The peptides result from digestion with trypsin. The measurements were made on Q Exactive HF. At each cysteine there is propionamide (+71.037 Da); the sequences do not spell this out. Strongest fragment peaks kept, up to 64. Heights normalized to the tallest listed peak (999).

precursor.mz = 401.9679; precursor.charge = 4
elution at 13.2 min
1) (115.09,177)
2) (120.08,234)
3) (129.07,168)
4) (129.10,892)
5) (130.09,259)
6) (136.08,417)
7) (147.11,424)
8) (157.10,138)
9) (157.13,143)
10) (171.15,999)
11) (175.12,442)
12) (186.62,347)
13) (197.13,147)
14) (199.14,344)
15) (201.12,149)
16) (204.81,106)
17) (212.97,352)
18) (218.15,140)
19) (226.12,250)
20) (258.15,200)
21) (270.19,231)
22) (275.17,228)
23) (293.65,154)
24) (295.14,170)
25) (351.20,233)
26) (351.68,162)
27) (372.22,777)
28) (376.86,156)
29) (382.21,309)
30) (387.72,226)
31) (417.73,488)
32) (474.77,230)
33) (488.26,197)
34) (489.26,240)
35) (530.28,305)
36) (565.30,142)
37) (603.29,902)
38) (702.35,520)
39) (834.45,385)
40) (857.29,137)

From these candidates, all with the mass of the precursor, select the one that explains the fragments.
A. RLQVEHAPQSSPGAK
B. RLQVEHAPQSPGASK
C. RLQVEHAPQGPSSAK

A: RLQVEHAPQSSPGAK. Matched b and y ions per candidate: 10 for A, 6 for B and 8 for C.

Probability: 99%
Ions assigned:
129.10,y1-H2O
372.22,y4
417.73,b7^2
147.11,y1
834.45,b7
186.62,y4^2
382.21,b6^2
530.28,b9^2
130.09,y1-NH3
226.12,internal PGA
270.19,b2
275.17,y3
258.15,y3-NH3
201.12,y2-NH3
218.15,y2